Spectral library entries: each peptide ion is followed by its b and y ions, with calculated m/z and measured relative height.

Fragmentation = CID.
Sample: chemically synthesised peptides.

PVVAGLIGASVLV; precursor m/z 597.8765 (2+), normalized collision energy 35
231.170 / 307 y(2)+
296.197 / 77 b(3)+
330.239 / 77 y(3)+
367.234 / 77 b(4)+
417.271 / 231 y(4)+
424.255 / 77 b(5)+
488.308 / 154 y(5)+
537.340 / 538 b(6)+
545.329 / 922 y(6)+
650.424 / 999 b(7)+
658.413 / 500 y(7)+
707.445 / 77 b(8)+
778.482 / 538 b(9)+
828.519 / 77 y(9)+
865.514 / 192 b(10)+
899.556 / 231 y(10)+
964.583 / 500 b(11)+
1077.667 / 192 b(12)+

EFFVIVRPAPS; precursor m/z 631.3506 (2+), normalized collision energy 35
203.103 / 200 y(2)+
274.140 / 20 y(3)+
277.118 / 90 b(2)+
370.227 / 20 y(7)++
371.193 / 519 y(4)+
419.761 / 20 y(8)++
424.187 / 210 b(3)+
446.258 / 30 b(7)++
493.295 / 130 y(9)++
494.784 / 80 b(8)++
523.255 / 400 b(4)+
527.294 / 909 y(5)+
566.829 / 20 y(10)++
578.829 / 170 b(10)++
626.362 / 220 y(6)+
636.339 / 30 b(5)+
735.408 / 410 b(6)+
739.446 / 999 y(7)+
838.515 / 330 y(8)+
891.509 / 859 b(7)+
985.583 / 190 y(9)+
1059.599 / 240 b(9)+

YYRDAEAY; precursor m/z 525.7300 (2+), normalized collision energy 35
182.081 / 639 y(1)+
253.118 / 240 y(2)+
299.635 / 30 b(4)++
327.134 / 70 b(2)+
335.153 / 10 b(5)++
362.667 / 20 y(6)++
382.161 / 30 y(3)+
399.674 / 50 b(6)++
435.193 / 689 b(7)++
444.198 / 310 y(7)++
453.198 / 50 y(4)+
483.235 / 60 b(3)+
568.225 / 40 y(5)+
598.262 / 90 b(4)+
669.299 / 70 b(5)+
724.326 / 310 y(6)+
798.342 / 450 b(6)+
869.379 / 999 b(7)+
887.389 / 40 y(7)+

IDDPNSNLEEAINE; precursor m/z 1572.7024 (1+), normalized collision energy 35
756.316 / 50 b(7)+
817.394 / 40 y(7)+
869.400 / 90 b(8)+
931.437 / 30 y(8)+
998.443 / 150 b(9)+
1018.469 / 20 y(9)+
1127.485 / 300 b(10)+
1132.512 / 40 y(10)+
1198.522 / 490 b(11)+
1229.564 / 300 y(11)+
1311.606 / 999 b(12)+
1344.591 / 60 y(12)+
1425.649 / 380 b(13)+
1459.618 / 20 y(13)+